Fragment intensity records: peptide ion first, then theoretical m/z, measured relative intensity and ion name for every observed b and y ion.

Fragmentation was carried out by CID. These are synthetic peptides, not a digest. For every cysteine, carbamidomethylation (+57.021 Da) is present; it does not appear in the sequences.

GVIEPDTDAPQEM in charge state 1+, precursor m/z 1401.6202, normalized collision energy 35
<pre>
  399.224 1 "b4"
  407.159 1 "y3"
  496.277 1 "b5"
  504.212 28 "y4"
  575.249 15 "y5"
  611.304 4 "b6"
  690.276 2 "y6"
  712.351 2 "b7"
  791.324 9 "y7"
  827.378 5 "b8"
  898.415 67 "b9"
  906.351 1 "y8"
  995.468 1 "b10"
  1003.404 100 "y9"
  1123.527 11 "b11"
  1132.446 20 "y10"
  1245.530 13 "y11"
  1252.569 48 "b12"
  1344.599 1 "y12"
</pre>

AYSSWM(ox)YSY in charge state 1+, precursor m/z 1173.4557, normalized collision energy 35
<pre>
  322.140 1 "b3"
  409.172 2 "b4"
  432.177 2 "y3"
  579.212 38 "y4"
  595.251 9 "b5"
  742.286 52 "b6"
  765.291 29 "y5"
  852.323 17 "y6"
  905.350 100 "b7"
  939.355 47 "y7"
  992.382 96 "b8"
  1102.419 3 "y8"
</pre>

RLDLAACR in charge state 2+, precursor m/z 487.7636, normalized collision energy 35
<pre>
  175.119 9 "y1"
  239.116 1 "y4^2+"
  270.192 6 "b2"
  285.174 1 "b5^2+"
  320.692 1 "b6^2+"
  335.150 2 "y2"
  353.171 1 "y6^2+"
  385.219 85 "b3"
  400.708 1 "b7^2+"
  406.187 3 "y3"
  409.713 1 "y7^2+"
  477.224 7 "y4"
  498.303 6 "b4"
  569.341 15 "b5"
  590.308 100 "y5"
  640.378 28 "b6"
  705.335 16 "y6"
  800.408 18 "b7"
  818.419 20 "y7"
</pre>

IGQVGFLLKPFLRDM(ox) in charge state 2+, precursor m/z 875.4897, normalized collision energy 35
<pre>
  281.080 1 "y2"
  299.171 4 "b3"
  398.240 1 "b4"
  437.181 3 "y3"
  455.261 1 "b5"
  461.744 1 "y7^2+"
  518.286 1 "y8^2+"
  527.326 1 "b10^2+"
  550.265 2 "y4"
  602.330 6 "b6"
  648.363 3 "y10^2+"
  657.403 1 "b12^2+"
  676.873 9 "y11^2+"
  697.334 7 "y5"
  715.414 12 "b7"
  726.408 9 "y12^2+"
  735.453 7 "b13^2+"
  790.437 5 "y13^2+"
  792.967 31 "b14^2+"
  794.387 100 "y6"
  818.948 11 "y14^2+"
  828.498 13 "b8"
  922.482 40 "y7"
  956.593 9 "b9"
  1035.566 31 "y8"
  1053.646 1 "b10"
  1148.650 18 "y9"
  1200.714 2 "b11"
  1295.718 5 "y10"
  1313.798 3 "b12"
  1352.740 14 "y11"
  1451.808 2 "y12"
  1469.899 1 "b13"
  1579.866 1 "y13"
  1584.926 1 "b14"
</pre>

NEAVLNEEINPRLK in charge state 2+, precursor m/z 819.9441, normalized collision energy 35
<pre>
  244.093 14 "b2"
  260.197 2 "y2"
  315.130 51 "b3"
  414.198 25 "b4"
  416.298 5 "y3"
  435.264 1 "y7^2+"
  513.351 88 "y4"
  527.282 9 "b5"
  556.807 4 "y9^2+"
  613.349 19 "y10^2+"
  627.394 75 "y5"
  641.325 4 "b6"
  662.883 23 "y11^2+"
  690.349 7 "b12^2+"
  698.401 37 "y12^2+"
  740.478 39 "y6"
  746.891 4 "b13^2+"
  762.923 11 "y13^2+"
  770.368 11 "b7"
  869.520 41 "y7"
  899.411 13 "b8"
  998.563 40 "y8"
  1012.495 12 "b9"
  1112.606 100 "y9"
  1126.537 15 "b10"
  1223.590 1 "b11"
  1225.690 95 "y10"
  1324.758 19 "y11"
  1379.691 7 "b12"
  1395.795 7 "y12"
  1492.775 5 "b13"
  1524.838 1 "y13"
</pre>

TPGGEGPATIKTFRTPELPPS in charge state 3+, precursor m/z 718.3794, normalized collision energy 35
<pre>
  203.103 1 "y2"
  256.129 1 "b3"
  300.155 18 "y3"
  313.151 1 "b4"
  413.239 1 "y4"
  442.193 1 "b5"
  499.215 1 "b6"
  505.269 1 "b11^2+"
  522.280 1 "y9^2+"
  542.282 1 "y5"
  555.793 1 "b12^2+"
  572.803 1 "y10^2+"
  596.267 1 "b7"
  629.327 1 "b13^2+"
  636.851 2 "y11^2+"
  639.335 2 "y6"
  667.305 1 "b8"
  693.393 1 "y12^2+"
  707.378 2 "b14^2+"
  740.383 1 "y7"
  743.917 1 "y13^2+"
  757.902 3 "b15^2+"
  768.352 1 "b9"
  779.435 1 "y14^2+"
  806.428 1 "b16^2+"
  856.473 4 "y16^2+"
  870.949 5 "b17^2+"
  881.436 2 "b10"
  896.484 2 "y8"
  920.994 1 "y17^2+"
  927.491 100 "b18^2+"
  949.505 3 "y18^2+"
  976.018 6 "b19^2+"
  978.015 15 "y19^2+"
  1009.531 1 "b11"
  1024.544 1 "b20^2+"
  1026.542 1 "y20^2+"
  1043.552 1 "y9"
  1110.579 1 "b12"
  1144.600 2 "y10"
  1257.647 1 "b13"
  1272.695 1 "y11"
  1413.749 1 "b14"
</pre>

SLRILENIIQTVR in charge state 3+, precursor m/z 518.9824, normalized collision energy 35
<pre>
  175.119 2 "y1"
  179.116 1 "b3^2+"
  188.121 1 "y3^2+"
  201.123 1 "b2"
  235.658 1 "b4^2+"
  252.150 5 "y4^2+"
  274.187 6 "y2"
  292.200 1 "b5^2+"
  308.692 1 "y5^2+"
  356.721 2 "b6^2+"
  357.224 3 "b3"
  375.235 22 "y3"
  486.777 7 "y8^2+"
  503.294 100 "y4"
  526.827 21 "b9^2+"
  543.319 1 "y9^2+"
  583.393 5 "b5"
  590.856 9 "b10^2+"
  616.378 82 "y5"
  641.380 10 "b11^2+"
  677.912 3 "y11^2+"
  690.914 1 "b12^2+"
  712.435 9 "b6"
  729.462 3 "y6"
  734.454 1 "y12^2+"
  826.478 18 "b7"
  843.505 2 "y7"
  939.562 36 "b8"
  972.547 1 "y8"
  1052.646 3 "b9"
  1180.705 1 "b10"
  1281.753 1 "b11"
</pre>

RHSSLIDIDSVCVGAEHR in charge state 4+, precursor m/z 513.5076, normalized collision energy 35
<pre>
  147.587 1 "b2^2+"
  156.593 1 "y2^2+"
  171.424 1 "y4^3+"
  175.119 2 "y1"
  191.103 1 "b3^2+"
  194.443 1 "b5^3+"
  221.114 1 "y3^2+"
  223.454 1 "y6^3+"
  232.138 1 "b6^3+"
  234.619 2 "b4^2+"
  256.632 1 "y4^2+"
  270.480 1 "b7^3+"
  285.143 2 "y5^2+"
  291.161 8 "b5^2+"
  294.167 4 "b2"
  308.175 1 "b8^3+"
  309.820 1 "y8^3+"
  312.178 4 "y2"
  334.677 2 "y6^2+"
  338.831 2 "y9^3+"
  347.703 17 "b6^2+"
  375.528 1 "b10^3+"
  377.173 1 "y10^3+"
  381.199 2 "b3"
  405.217 28 "b7^2+"
  414.693 13 "y7^2+"
  414.868 13 "y11^3+"
  441.220 4 "y3"
  453.210 5 "y12^3+"
  461.759 13 "b8^2+"
  461.894 13 "b12^3+"
  464.227 4 "y8^2+"
  468.231 8 "b4"
  490.905 19 "y13^3+"
  494.917 14 "b13^3+"
  507.743 13 "y9^2+"
  512.258 1 "y4"
  519.272 1 "b9^2+"
  528.600 3 "y14^3+"
  537.603 1 "b15^3+"
  557.610 3 "y15^3+"
  562.788 5 "b10^2+"
  565.256 56 "y10^2+"
  569.279 12 "y5"
  580.618 3 "b16^3+"
  581.315 37 "b5"
  586.621 1 "y16^3+"
  612.323 5 "b11^2+"
  621.798 31 "y11^2+"
  626.304 1 "b17^3+"
  632.307 1 "y17^3+"
  668.347 7 "y6"
  679.312 100 "y12^2+"
  692.338 5 "b12^2+"
  694.399 7 "b6"
  735.854 23 "y13^2+"
  741.872 2 "b13^2+"
  770.383 1 "b14^2+"
  792.396 5 "y14^2+"
  805.901 1 "b15^2+"
  809.426 7 "b7"
  828.378 4 "y7"
  835.912 1 "y15^2+"
  879.428 2 "y16^2+"
  922.510 1 "b8"
  927.447 1 "y8"
  1014.479 1 "y9"
  1037.537 1 "b9"
  1124.569 1 "b10"
  1129.505 1 "y10"
  1223.638 1 "b11"
</pre>